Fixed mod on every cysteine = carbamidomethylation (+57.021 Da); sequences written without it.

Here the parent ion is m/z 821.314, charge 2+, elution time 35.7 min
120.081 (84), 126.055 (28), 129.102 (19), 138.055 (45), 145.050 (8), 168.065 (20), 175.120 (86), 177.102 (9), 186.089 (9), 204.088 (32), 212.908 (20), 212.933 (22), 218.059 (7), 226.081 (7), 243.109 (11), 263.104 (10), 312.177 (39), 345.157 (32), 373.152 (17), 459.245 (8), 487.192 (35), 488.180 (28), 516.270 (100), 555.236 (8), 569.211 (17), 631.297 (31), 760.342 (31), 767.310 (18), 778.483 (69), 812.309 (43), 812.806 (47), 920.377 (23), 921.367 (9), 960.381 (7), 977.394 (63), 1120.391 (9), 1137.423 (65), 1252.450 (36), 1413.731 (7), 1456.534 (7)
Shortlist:
  QGGFDCGCEDGFHR (confidence 99%)
Molecular formula: C66H92N22O24S2; Monoisotopic mass: 1640.6096 Da; Matched intensity: 70%; Cleavages seen: 12 of 13; From protein: EGF-like domain-containing protein (DPMN_004896, A0A9D4MSG1); Protein's organism: Dreissena polymorpha; Residues whose order the peaks leave open: Q1-G2
Identified fragments: 175.120 y1 | 312.177 y2 | 459.245 y3 | 516.270 y4 | 631.297 y5 | 760.342 y6 | 920.377 y7 | 977.394 y8 | 1137.423 y9 | 569.211 y9(2+) | 1252.450 y10 | 1456.534 y12 | 186.089 b2 | 243.109 b3 | 960.381 y8-NH3 | 1120.391 y9-NH3 | 226.081 b3-NH3 | 373.152 b4-NH3 | 487.192 b5-H2O | 488.180 b5-NH3 | 812.309 p-H2O(2+) | 812.806 p-NH3(2+) | 218.059 internal CG | 263.104 internal FD | 120.081 imm(F)

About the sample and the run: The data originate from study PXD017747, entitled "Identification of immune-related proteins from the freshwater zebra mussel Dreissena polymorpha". Origin (species): Dreissena polymorpha. Protease used: trypsin. MS instrument: Q Exactive HF.